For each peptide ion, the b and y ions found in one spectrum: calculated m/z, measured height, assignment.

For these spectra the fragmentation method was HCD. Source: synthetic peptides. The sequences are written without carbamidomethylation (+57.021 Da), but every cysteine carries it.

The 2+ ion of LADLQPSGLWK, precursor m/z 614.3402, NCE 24
147.113=23 [y1]|185.128=28 [b2]|300.155=39 [b3]|333.192=5 [y2]|413.239=22 [b4]
522.280=7 [y9^2+]|541.298=35 [b5]|557.798=6 [y10^2+]|590.330=5 [y5]|638.351=5 [b6]
687.382=100 [y6]|815.441=19 [y7]|928.525=9 [y8]|1043.552=22 [y9]|1114.589=6 [y10]

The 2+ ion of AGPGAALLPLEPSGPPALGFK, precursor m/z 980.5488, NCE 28
147.113=2 [y1]|226.119=3 [b3]|283.140=4 [b4]|351.203=3 [y3]|354.177=12 [b5]
425.214=23 [b6]|538.298=43 [b7]|651.382=58 [b8]|655.361=4 [y13^2+]|729.429=8 [y7]
786.451=5 [y8]|839.482=2 [y17^2+]|916.519=4 [y19^2+]|970.536=31 [y10]|990.562=7 [b11]
1099.578=6 [y11]|1212.662=3 [y12]|1309.715=100 [y13]|1422.799=15 [y14]|1535.883=7 [y15]
1606.920=2 [y16]

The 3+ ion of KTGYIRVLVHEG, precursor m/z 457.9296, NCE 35
205.082=11 [y2]|230.150=3 [b2]|342.141=72 [y3]|360.214=2 [b6^2+]|405.235=1 [y7^2+]
441.209=8 [y4]|461.777=5 [y8^2+]|466.290=12 [b8^2+]|515.824=25 [b9^2+]|543.309=8 [y9^2+]
554.293=4 [y5]|563.319=10 [b5]|571.819=42 [y10^2+]|584.353=15 [b10^2+]|622.343=100 [y11^2+]
653.362=3 [y6]|809.463=5 [y7]|818.488=3 [b7]|922.547=3 [y8]|931.572=4 [b8]
1030.641=8 [b9]

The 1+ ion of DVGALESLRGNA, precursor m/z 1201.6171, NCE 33
215.103=4 [b2]|272.124=7 [b3]|343.161=18 [b4]|417.220=5 [y4]|456.245=11 [b5]
530.305=5 [y5]|585.288=8 [b6]|617.337=37 [y6]|672.320=8 [b7]|746.379=4 [y7]
941.505=20 [b9]|987.522=7 [y10]|998.527=4 [b10]|1086.590=100 [y11]|1112.569=7 [b11]

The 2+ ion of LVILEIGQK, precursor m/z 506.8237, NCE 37
147.113=21 [y1]|213.160=100 [b2]|275.171=16 [y2]|326.244=11 [b3]|332.193=80 [y3]
445.277=69 [y4]|574.320=57 [y5]|687.404=76 [y6]|800.488=95 [y7]|899.556=12 [y8]

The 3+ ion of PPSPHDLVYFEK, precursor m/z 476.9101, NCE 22
147.113=11 [y1]|195.113=1 [b2]|258.632=34 [b5^2+]|276.155=4 [y2]|282.145=1 [b3]
293.647=2 [y4^2+]|316.145=58 [b6^2+]|343.181=1 [y5^2+]|372.687=45 [b7^2+]|379.198=2 [b4]
399.723=1 [y6^2+]|422.222=25 [b8^2+]|423.224=8 [y3]|457.237=2 [y7^2+]|503.753=12 [b9^2+]
516.257=6 [b5]|525.766=6 [y8^2+]|574.293=23 [y9^2+]|577.287=5 [b10^2+]|586.287=36 [y4]
617.809=10 [y10^2+]|631.283=9 [b6]|641.809=10 [b11^2+]|666.335=100 [y11^2+]|685.356=28 [y5]
744.367=6 [b7]|798.440=18 [y6]|843.436=7 [b8]|913.467=19 [y7]|1006.499=6 [b9]
1050.526=1 [y8]|1147.578=2 [y9]|1153.568=1 [b10]

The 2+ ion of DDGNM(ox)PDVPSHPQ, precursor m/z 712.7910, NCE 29
147.076=7 [y1]|231.061=6 [b2]|244.129=29 [y2]|288.083=3 [b3]|381.188=6 [y3]
402.126=18 [b4]|438.714=4 [y8^2+]|468.220=2 [y4]|512.232=9 [y9^2+]|549.161=36 [b5]
565.273=76 [y5]|569.253=1 [y10^2+]|664.341=19 [y6]|761.241=3 [b7]|860.309=5 [b8]
876.421=100 [y8]|1023.456=5 [y9]|1181.453=1 [b11]

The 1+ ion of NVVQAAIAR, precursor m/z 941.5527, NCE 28
175.119=79 [y1]|214.119=21 [b2]|246.156=11 [y2]|313.187=21 [b3]|359.240=9 [y3]
430.277=9 [y4]|441.246=18 [b4]|501.314=9 [y5]|512.283=55 [b5]|583.320=100 [b6]
629.373=9 [y6]|696.404=50 [b7]|767.441=17 [b8]